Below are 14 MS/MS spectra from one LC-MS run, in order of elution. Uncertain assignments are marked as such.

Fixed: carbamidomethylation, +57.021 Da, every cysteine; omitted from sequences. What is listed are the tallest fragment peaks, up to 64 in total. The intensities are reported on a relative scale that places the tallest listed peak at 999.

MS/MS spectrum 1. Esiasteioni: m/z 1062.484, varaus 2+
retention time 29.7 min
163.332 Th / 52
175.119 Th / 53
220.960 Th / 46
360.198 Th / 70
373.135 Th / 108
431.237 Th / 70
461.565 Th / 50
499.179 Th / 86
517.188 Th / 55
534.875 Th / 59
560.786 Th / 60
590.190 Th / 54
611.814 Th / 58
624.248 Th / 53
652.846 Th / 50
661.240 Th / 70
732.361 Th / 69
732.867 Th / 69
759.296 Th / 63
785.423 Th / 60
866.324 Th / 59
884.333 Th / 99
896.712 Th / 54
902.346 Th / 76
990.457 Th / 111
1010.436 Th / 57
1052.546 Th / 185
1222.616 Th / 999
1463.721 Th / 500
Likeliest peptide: no peptide assigned

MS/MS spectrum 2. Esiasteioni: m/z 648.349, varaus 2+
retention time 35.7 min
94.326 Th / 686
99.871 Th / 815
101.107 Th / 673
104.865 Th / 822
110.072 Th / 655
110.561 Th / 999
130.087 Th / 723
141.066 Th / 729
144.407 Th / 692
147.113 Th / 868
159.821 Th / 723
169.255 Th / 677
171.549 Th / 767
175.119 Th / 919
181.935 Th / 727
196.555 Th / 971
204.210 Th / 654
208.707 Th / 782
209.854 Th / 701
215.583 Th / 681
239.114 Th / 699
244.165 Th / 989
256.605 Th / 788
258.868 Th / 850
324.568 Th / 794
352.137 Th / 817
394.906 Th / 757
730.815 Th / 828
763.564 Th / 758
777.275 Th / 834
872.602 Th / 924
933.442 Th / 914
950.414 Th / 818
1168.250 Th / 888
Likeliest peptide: no peptide assigned

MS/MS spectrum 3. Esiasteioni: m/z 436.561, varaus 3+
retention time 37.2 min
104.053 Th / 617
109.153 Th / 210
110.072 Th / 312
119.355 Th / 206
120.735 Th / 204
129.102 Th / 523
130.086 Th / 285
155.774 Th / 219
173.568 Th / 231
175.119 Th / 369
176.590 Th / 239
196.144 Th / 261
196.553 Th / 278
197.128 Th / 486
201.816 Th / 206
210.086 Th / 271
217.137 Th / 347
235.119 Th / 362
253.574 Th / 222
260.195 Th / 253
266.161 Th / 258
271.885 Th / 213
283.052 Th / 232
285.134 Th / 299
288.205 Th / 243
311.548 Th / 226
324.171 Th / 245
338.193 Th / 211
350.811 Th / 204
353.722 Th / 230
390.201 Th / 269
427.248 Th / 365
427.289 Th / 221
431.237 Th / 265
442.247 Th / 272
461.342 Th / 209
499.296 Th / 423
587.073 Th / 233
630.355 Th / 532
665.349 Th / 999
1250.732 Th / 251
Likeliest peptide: unknown

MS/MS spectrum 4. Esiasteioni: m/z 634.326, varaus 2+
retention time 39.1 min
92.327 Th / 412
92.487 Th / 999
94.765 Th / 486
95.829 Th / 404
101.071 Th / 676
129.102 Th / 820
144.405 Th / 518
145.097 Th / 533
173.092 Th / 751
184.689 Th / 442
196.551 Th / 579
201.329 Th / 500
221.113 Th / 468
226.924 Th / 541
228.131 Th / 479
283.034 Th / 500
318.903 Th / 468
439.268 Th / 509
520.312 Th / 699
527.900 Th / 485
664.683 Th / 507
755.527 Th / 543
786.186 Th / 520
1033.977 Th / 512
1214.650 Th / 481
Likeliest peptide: KTHIQVLDCGP
Match confidence: 0.60
Competing matches: none
Explained peaks:
Imm-Q: 101.071
y2: 173.092

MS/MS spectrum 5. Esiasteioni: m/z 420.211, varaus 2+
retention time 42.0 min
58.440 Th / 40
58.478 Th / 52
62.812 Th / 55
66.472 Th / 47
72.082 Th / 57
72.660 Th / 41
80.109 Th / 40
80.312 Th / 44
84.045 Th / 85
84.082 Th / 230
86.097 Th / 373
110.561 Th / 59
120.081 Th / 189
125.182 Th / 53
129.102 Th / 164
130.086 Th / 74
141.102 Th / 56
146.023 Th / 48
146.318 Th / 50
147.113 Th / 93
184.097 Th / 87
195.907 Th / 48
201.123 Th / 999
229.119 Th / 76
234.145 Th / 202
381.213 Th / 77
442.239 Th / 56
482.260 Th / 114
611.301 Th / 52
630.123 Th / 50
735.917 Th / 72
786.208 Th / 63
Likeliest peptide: DLETFSK
Match confidence: 0.90
Competing matches: none
Elemental formula: C37H58N8O14
Theoretical neutral mass: 838.4072 Da
Cleavages seen: 5 of 6
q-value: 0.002
Protein: Protein disulfide-isomerase (LOC115582785, A0A671XCS0)
Location: 498-504
Order taken from the database: D1-L2
Explained peaks:
Imm-E-H2O: 84.045
Imm-K-NH3: 84.082
Imm-L/I: 86.097
Imm-F: 120.081
y1-H2O: 129.102
y1-NH3: 130.086
y1: 147.113
a2: 201.123
b2: 229.119
y2: 234.145
y3: 381.213
y4: 482.260
y5: 611.301

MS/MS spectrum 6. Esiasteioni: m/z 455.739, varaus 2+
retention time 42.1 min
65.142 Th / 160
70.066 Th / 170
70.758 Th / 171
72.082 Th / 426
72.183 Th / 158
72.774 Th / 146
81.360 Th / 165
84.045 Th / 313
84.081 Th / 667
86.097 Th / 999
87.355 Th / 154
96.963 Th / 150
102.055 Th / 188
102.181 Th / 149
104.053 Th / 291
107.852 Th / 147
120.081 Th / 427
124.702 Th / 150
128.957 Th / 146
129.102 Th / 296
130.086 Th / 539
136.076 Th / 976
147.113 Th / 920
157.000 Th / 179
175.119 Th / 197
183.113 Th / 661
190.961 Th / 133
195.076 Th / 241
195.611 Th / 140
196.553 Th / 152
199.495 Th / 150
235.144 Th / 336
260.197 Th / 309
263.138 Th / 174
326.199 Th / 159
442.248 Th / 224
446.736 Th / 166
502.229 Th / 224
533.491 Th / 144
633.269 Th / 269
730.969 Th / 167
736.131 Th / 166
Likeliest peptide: none found

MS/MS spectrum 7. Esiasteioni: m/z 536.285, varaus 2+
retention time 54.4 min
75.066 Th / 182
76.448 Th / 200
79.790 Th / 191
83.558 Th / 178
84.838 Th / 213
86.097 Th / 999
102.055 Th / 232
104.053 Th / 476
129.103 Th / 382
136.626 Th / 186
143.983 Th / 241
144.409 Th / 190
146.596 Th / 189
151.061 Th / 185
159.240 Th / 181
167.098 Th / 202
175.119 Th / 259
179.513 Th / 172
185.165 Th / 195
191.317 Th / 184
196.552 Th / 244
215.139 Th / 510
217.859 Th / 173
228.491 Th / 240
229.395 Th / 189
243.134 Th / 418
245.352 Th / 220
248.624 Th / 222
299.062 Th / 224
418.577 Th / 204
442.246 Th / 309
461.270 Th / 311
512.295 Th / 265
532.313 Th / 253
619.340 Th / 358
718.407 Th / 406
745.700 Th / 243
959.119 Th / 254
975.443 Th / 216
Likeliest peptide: unidentified

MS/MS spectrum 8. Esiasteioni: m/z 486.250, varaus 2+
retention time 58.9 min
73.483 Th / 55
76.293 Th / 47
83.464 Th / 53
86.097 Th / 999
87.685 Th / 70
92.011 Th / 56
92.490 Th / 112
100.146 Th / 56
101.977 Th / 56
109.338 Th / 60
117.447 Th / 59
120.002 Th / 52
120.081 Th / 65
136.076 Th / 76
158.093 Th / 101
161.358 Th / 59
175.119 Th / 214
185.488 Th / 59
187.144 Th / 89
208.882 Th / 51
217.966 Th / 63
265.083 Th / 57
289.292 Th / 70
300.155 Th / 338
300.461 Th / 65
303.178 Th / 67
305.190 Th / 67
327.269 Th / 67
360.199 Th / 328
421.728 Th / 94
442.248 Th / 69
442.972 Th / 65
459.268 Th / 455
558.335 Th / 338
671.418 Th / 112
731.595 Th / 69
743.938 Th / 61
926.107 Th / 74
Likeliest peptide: no reliable match

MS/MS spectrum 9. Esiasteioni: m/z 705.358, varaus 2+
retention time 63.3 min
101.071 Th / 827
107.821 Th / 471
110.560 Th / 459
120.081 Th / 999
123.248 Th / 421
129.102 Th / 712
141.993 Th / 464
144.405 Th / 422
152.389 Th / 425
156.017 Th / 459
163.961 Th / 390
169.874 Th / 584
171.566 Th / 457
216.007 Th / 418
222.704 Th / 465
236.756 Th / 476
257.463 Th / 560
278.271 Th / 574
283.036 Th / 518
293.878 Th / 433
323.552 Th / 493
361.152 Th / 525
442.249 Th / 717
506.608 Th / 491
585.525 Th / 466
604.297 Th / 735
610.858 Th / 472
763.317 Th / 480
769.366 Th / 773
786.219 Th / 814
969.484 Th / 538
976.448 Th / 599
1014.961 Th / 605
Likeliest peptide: FRHEASFTMKR
Match confidence: 0.50
Competing matches: none
Explained peaks:
Imm-F: 120.081
y8: 969.484
b8: 976.448

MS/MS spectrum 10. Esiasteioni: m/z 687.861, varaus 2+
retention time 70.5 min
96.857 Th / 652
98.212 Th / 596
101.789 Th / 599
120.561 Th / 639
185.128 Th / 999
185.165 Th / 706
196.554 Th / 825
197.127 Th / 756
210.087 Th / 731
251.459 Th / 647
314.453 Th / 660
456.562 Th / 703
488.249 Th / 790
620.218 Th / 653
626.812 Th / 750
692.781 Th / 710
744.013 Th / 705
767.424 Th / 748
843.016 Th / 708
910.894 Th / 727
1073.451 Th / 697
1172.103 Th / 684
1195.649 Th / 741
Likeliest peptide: no confident match

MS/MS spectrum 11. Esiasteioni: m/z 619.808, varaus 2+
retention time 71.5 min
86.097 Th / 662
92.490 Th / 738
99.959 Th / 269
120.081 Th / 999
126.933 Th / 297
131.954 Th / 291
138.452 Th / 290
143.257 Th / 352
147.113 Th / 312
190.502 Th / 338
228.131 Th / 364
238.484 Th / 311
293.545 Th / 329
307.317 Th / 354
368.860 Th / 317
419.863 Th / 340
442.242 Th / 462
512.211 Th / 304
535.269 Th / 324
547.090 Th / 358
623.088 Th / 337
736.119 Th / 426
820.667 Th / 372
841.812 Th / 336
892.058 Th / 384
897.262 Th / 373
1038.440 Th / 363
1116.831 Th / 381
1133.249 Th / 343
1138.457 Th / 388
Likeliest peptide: no reliable match

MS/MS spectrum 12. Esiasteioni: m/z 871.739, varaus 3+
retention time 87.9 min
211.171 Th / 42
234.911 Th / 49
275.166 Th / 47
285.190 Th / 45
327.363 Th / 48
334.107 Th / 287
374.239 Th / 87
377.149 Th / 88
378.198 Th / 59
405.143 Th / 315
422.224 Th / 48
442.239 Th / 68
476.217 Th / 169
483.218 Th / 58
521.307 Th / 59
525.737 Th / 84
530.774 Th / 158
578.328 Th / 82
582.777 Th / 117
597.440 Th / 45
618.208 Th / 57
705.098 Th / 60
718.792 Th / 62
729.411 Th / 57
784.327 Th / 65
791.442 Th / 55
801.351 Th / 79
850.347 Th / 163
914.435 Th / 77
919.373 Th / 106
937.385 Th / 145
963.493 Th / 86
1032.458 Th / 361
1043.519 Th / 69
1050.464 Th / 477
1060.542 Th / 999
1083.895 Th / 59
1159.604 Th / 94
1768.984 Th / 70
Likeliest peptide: no reliable match

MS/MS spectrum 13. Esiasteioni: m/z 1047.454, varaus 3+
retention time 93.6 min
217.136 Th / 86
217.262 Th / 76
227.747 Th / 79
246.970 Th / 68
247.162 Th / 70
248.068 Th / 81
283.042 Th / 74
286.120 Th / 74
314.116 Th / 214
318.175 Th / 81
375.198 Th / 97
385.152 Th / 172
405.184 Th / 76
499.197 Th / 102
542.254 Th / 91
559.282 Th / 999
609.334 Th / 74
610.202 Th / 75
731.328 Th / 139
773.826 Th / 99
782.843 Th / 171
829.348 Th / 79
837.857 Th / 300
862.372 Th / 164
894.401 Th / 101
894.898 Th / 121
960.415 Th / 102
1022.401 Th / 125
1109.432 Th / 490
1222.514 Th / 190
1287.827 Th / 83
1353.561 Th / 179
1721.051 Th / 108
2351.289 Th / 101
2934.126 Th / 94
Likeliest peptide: unassigned

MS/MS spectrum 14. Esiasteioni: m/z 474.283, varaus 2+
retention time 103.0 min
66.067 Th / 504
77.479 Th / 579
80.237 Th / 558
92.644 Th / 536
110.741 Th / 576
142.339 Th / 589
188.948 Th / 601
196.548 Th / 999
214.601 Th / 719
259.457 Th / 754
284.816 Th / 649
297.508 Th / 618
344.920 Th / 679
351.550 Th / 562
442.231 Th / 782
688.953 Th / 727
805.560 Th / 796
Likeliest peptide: not identified

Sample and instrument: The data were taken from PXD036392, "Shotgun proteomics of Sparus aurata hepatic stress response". Organism of origin: Sparus aurata. Digestion was done with trypsin. The peptides were measured on Q Exactive.